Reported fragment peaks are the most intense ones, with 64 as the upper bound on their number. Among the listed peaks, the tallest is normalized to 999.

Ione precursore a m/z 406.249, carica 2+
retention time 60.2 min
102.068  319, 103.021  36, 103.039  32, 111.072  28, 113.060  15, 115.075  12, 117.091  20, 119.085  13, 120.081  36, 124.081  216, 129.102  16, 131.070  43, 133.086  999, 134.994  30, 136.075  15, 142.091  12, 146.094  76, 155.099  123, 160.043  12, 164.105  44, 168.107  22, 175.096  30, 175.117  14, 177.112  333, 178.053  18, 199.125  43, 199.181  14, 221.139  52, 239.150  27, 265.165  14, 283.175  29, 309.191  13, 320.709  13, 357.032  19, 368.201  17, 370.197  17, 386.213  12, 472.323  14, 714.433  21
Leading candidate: PNQALLR (35%)
Ions assigned: y1 = 175.12; y4 = 472.32; y6 = 714.43

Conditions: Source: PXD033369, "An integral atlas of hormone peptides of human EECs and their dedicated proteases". Species: Homo sapiens. Protein cleavage by trypsin. Spectra from Orbitrap Exploris 480.